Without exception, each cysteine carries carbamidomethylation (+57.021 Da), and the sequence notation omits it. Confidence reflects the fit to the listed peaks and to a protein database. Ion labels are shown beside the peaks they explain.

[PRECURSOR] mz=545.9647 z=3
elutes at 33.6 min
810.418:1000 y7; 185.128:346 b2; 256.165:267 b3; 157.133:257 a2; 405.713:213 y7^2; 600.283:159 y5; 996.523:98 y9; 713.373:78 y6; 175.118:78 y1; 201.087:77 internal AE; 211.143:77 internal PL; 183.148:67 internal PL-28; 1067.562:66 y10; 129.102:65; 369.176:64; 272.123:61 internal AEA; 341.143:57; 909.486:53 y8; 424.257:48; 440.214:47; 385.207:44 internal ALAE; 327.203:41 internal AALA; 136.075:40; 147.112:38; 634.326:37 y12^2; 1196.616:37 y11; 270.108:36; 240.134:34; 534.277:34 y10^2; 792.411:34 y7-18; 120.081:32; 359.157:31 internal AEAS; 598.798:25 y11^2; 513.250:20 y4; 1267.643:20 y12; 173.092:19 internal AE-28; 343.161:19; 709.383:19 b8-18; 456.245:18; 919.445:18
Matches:
  LAALAEASVPLSNSHR	very high
Mods: none | Molecular formula: C70H118N22O23 | Share of listed intensity explained: 86% | Neutral mass: 1634.872 Da | Order not shown by the fragments: L1-A2, N13-H15

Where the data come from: Source organism: Homo sapiens. Fragmented using HCD.